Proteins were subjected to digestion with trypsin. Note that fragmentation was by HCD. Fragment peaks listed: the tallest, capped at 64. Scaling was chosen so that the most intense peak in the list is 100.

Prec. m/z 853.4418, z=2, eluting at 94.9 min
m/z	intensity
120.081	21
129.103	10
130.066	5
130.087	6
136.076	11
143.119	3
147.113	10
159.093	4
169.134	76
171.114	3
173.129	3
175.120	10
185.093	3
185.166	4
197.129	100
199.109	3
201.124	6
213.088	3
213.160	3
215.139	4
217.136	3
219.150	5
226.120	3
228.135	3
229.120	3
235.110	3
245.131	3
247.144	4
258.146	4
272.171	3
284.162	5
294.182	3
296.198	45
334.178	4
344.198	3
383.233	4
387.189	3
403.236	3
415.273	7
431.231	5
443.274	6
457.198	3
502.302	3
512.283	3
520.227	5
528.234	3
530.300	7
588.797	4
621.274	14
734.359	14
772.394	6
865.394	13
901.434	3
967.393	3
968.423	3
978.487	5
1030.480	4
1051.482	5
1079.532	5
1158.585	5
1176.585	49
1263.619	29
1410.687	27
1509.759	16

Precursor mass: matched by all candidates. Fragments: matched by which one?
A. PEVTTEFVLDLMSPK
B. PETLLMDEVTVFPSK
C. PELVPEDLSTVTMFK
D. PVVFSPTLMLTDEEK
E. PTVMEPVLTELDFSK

Selected: D, PVVFSPTLMLTDEEK.

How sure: 99%
Peaks accounted for: imm F (120.081), y(1)-H2O (129.103), y(1)-NH3 (130.087), y(1) (147.113), a(2) (169.134), internal PT-CO (171.114), internal SP (185.093), b(2) (197.129), internal PT (199.109), internal TL (215.139), internal LM-CO (217.136), internal VF-CO (219.150), internal FS (235.110), internal LM (245.131), internal VF (247.144), y(2)-H2O (258.146), b(3) (296.198), internal VFS (334.178), y(3)-H2O (387.189), internal VFSP (431.231), a(5) (502.302), b(5)-H2O (512.283), y(4) (520.227), b(5) (530.300), y(10)(2+) (588.797), y(5) (621.274), y(6) (734.359), y(7) (865.394), y(8) (978.487), y(9) (1079.532), y(10)-H2O (1158.585), y(10) (1176.585), y(11) (1263.619), y(12) (1410.687), y(13) (1509.759)